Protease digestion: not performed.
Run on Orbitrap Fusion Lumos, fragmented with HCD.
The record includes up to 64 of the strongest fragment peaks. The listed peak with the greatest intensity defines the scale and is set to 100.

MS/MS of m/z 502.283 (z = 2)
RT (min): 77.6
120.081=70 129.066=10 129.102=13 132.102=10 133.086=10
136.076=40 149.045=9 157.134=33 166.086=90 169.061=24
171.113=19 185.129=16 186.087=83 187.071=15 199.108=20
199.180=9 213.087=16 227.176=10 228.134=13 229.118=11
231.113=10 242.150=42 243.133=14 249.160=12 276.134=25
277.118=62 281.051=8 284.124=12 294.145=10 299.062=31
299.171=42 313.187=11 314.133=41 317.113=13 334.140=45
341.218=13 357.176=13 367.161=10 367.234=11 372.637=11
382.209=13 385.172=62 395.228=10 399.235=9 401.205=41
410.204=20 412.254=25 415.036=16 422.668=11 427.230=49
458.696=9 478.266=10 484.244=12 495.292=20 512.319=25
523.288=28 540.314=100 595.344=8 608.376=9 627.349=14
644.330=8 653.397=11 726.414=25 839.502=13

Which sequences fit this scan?
IQANLIGQF (confidence 99%)

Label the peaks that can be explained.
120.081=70[immonium F] 129.066=10[unknown] 129.102=13[unknown] 132.102=10[unknown] 133.086=10[unknown]
136.076=40[unknown] 149.045=9[unknown] 157.134=33[unknown] 166.086=90[y1] 169.061=24[unknown]
171.113=19[unknown] 185.129=16[unknown] 186.087=83[unknown] 187.071=15[unknown] 199.108=20[unknown]
199.180=9[unknown] 213.087=16[unknown] 227.176=10[unknown] 228.134=13[unknown] 229.118=11[unknown]
231.113=10[unknown] 242.150=42[b2] 243.133=14[unknown] 249.160=12[unknown] 276.134=25[y2-H2O]
277.118=62[y2-NH3] 281.051=8[unknown] 284.124=12[unknown] 294.145=10[y2] 299.062=31[unknown]
299.171=42[int(ANL)] 313.187=11[b3] 314.133=41[unknown] 317.113=13[unknown] 334.140=45[y3-NH3]
341.218=13[int(NLI)] 357.176=13[unknown] 367.161=10[unknown] 367.234=11[unknown] 372.637=11[unknown]
382.209=13[unknown] 385.172=62[unknown] 395.228=10[unknown] 399.235=9[a4] 401.205=41[unknown]
410.204=20[b4-NH3] 412.254=25[int(ANLI)] 415.036=16[unknown] 422.668=11[unknown] 427.230=49[b4]
458.696=9[unknown] 478.266=10[unknown] 484.244=12[unknown] 495.292=20[unknown] 512.319=25[a5]
523.288=28[b5-NH3] 540.314=100[b5] 595.344=8[unknown] 608.376=9[unknown] 627.349=14[unknown]
644.330=8[unknown] 653.397=11[b6] 726.414=25[unknown] 839.502=13[unknown]

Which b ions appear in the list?
b2, b3, b4, b5 and b6.

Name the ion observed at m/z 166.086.
m/z 166.086 is labelled y1, which refers to the last residue (F), charge 1+.